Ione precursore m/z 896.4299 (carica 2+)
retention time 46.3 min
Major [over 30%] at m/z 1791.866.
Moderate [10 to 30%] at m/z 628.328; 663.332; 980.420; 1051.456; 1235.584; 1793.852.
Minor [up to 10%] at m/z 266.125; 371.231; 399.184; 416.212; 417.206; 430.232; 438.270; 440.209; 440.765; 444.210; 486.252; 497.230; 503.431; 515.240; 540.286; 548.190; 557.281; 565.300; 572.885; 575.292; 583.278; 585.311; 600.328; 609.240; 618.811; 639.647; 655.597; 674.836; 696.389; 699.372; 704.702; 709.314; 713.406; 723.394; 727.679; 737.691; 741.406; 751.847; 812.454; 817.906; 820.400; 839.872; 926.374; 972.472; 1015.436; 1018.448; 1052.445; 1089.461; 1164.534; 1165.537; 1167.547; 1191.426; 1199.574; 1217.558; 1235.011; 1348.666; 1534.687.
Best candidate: TGVDALAIAC[+57.0215]GTSHGAYK (good, 90%)
PTMs: carbamidomethylation on C10
Calculated monoisotopic mass: 1790.8621 Da
Error: -9.4 ppm
Matched intensity: 64%
Backbone bonds with an ion: 7 of 17
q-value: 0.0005
Matched peaks:
- int. HGA, 266.13
- a5, 416.21
- b5, 444.21
- y5, 575.29
- b7, 628.33
- y13 2+, 674.84
- b8-H2O, 723.39
- b8, 741.41
- b9, 812.45
- y8, 820.40
- b10, 972.47
- y9, 980.42
- y10, 1051.46
- y11, 1164.53
- y11 M+1, 1165.54
- b13-H2O, 1199.57
- y12-H2O, 1217.56
- y12, 1235.58
- y13, 1348.67
- precursor, 1791.87

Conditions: Peptides were generated by digestion with trypsin. The data come from timsTOF Pro.